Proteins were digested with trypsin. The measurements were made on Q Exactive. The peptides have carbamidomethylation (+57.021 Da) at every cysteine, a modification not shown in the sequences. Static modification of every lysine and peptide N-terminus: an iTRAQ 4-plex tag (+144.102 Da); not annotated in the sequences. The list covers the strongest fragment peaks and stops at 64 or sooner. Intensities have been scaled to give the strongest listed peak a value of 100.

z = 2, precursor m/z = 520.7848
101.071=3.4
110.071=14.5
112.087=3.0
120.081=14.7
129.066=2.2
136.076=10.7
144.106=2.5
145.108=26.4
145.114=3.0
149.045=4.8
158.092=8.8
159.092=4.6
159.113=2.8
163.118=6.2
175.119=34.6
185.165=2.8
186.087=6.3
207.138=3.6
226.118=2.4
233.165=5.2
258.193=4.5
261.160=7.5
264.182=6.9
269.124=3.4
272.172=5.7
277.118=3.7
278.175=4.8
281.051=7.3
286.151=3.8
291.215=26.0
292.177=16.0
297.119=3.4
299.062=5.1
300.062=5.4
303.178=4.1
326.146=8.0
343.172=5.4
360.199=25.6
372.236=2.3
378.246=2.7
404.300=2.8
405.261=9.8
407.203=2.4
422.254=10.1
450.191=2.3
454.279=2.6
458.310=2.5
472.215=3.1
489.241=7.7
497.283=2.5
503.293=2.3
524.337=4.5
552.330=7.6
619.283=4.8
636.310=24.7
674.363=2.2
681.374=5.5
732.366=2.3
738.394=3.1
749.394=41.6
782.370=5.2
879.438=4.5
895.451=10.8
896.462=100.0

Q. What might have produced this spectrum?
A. FLFEGQR (high)

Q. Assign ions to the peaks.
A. 101.071 imm(Q), 112.087 imm(R-NH3), 120.081 imm(F), 145.108 cleaved tag, 158.092 y1-NH3, 175.119 y1, 186.087 int GQ, 233.165 int LF-CO, 261.160 int LF, 264.182 a1, 277.118 int FE, 286.151 y2-NH3, 292.177 b1, 303.178 y2, 343.172 y3-NH3, 360.199 y3, 405.261 b2, 472.215 y4-NH3, 489.241 y4, 524.337 a3, 552.330 b3, 619.283 y5-NH3, 636.310 y5, 681.374 b4, 732.366 y6-NH3, 738.394 b5, 749.394 y6

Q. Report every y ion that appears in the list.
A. y1, y2, y3, y4, y5 and y6.

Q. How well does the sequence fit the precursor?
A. theoretical_mz=520.7859; error=-2.1 ppm.

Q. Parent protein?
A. Small ubiquitin-related modifier 1 (Sumo1, P63166), residues 64 to 70.

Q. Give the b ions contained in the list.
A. b1, b2, b3, b4 and b5.